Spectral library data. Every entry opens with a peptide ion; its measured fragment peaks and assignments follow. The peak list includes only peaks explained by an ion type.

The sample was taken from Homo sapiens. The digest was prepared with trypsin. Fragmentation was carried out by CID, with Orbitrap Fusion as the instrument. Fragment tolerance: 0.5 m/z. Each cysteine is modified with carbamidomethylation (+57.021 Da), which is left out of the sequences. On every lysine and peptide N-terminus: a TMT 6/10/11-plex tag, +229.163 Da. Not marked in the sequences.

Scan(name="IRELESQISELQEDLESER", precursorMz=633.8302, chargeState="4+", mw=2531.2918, ms2={304.06: (8, "y2"), 373.08: (7, "y3-H2O"), 391.24: (45, "y3"), 392.24: (7, "y3 isotope"), 502.27: (7, "y4-H2O"), 503.57: (25, "y8^2"), 520.15: (55, "y4"), 521.25: (15, "y4 isotope"), 559.69: (7, "y9^2"), 600.19: (66, "a3 or b8^2"), 643.64: (27, "b9^2"), 707.87: (97, "b10^2"), 730.25: (8, "y6-H2O"), 748.32: (42, "y6"), 749.38: (23, "y6 isotope"), 764.81: (100, "b11^2"), 828.92: (77, "b12^2"), 859.39: (10, "y7-H2O"), 860.55: (6, "y7-H2O isotope"), 877.30: (42, "y7"), 878.32: (26, "y7 isotope"), 893.42: (17, "b13^2"), 950.40: (29, "b14^2"), 988.41: (7, "y8-NH3"), 1005.49: (14, "y8"), 1006.50: (8, "y8 isotope")})
Reliability: 99%

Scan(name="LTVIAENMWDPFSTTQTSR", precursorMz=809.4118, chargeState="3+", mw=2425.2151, ms2={363.23: (15, "y3"), 428.93: (14, "b6^2"), 485.97: (36, "b7^2"), 491.11: (14, "y4"), 512.77: (35, "y9^2"), 543.41: (11, "b3"), 551.53: (100, "b8^2"), 592.23: (45, "y5"), 644.58: (61, "b9^2"), 656.39: (39, "b4"), 663.57: (40, "y11^2"), 693.48: (56, "y6"), 727.48: (26, "b5"), 750.29: (16, "b11^2"), 780.33: (48, "y7"), 781.49: (16, "y7 isotope"), 856.62: (40, "b6"), 927.41: (13, "y8"), 970.60: (39, "b7"), 971.68: (14, "b7 isotope"), 1024.48: (88, "y9"), 1025.53: (46, "y9 isotope"), 1083.39: (47, "b17^2"), 1101.64: (64, "b8"), 1102.83: (46, "b8 isotope"), 1139.61: (73, "y10"), 1140.64: (38, "y10 isotope"), 1287.72: (24, "b9"), 1288.82: (14, "b9 isotope"), 1325.66: (24, "y11"), 1326.62: (12, "y11 isotope"), 1402.72: (52, "b10"), 1403.77: (50, "b10 isotope")})
Reliability: 99%

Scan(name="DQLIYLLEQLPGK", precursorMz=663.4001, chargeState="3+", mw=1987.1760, ms2={376.22: (1, "y1"), 488.53: (2, "b6^2"), 530.28: (42, "y3"), 531.38: (15, "y3 isotope"), 544.63: (3, "b7^2"), 609.64: (14, "b8^2"), 643.43: (3, "y4"), 673.56: (10, "b9^2"), 730.29: (100, "b10^2"), 862.47: (1, "b5"), 975.57: (2, "b6"), 976.61: (1, "b6 isotope"), 1088.67: (1, "b7")})
Reliability: 99%